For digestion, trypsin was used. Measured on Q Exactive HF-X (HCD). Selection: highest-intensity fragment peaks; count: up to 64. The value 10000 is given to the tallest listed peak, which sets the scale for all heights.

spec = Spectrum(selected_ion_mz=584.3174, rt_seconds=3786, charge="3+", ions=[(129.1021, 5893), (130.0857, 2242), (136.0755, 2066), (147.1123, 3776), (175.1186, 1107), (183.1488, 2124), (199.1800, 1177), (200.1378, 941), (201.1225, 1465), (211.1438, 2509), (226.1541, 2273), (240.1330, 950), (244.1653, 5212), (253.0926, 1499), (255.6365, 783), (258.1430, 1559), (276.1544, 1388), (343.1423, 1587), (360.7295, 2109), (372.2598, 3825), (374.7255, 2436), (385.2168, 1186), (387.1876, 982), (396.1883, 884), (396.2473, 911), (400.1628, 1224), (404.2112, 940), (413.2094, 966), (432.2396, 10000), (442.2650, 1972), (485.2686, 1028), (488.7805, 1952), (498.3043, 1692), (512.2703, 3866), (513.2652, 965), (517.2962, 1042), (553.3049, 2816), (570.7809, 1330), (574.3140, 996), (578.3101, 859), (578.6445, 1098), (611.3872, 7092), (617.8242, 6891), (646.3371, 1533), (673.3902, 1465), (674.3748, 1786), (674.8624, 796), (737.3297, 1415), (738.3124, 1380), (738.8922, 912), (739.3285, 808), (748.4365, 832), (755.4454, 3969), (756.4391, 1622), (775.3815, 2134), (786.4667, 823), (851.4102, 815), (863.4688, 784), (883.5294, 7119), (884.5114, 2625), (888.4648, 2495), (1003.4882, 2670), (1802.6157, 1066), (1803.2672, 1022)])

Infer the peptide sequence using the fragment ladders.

The 3+ precursor at m/z 584.3174 corresponds to a neutral mass of 1749.930 Da.

Beginning at water plus a proton (19.018), read the y ions from the C-terminus:
y1 147.1123: +128.0945 = K
y2 276.1544: +129.0421 = E
y3 404.2112: +128.0568 = Q
y4 517.2962: +113.0850 = L/I
y5 646.3371: +129.0409 = E
y6 775.3815: +129.0444 = E
y7 888.4648: +113.0833 = L/I
y8 1003.4882: +115.0234 = D
MH+ exceeds the last y ion by 747.45, corresponding to an unresolved gap

Reading from the N-terminal end, the b series starts at a proton (1.007):
b(n) 385.2168: +384.2095 = an unresolved gap
b(n) 498.3043: +113.0875 = L/I
b(n) 611.3872: +113.0829 = L/I
b(n) 748.4365: +137.0493 = H
b(n) 863.4688: +115.0323 = D

Reading, N- to C-terminus: [384.2095 Da]LLHDLEELQEK (unresolved stretches are given as masses). Each L may be isoleucine.

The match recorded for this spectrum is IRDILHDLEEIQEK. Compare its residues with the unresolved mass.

IRD weighs 384.212, for the gap of 384.2095.
Peptide mass: 1749.926 Da (calculated).

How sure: almost certain
Peak assignments: y1-H2O+ (129.1021), y1-NH3+ (130.0857), y1+ (147.1123), HD internal (253.0926), y2-H2O+ (258.1430), y2+ (276.1544), b6++ (374.7255), b3+ (385.2168), y3-NH3+ (387.1876), y3+ (404.2112), b7++ (432.2396), b8++ (488.7805), b4+ (498.3043), y4+ (517.2962), b9++ (553.3049), y9++ (570.7809), p-H2O+++ (578.3101), p-NH3+++ (578.6445), b5+ (611.3872), b10++ (617.8242), y5+ (646.3371), b11++ (674.3748), y11-H2O++ (674.8624), b6+ (748.4365), y6+ (775.3815), b7+ (863.4688), y7+ (888.4648), y8+ (1003.4882)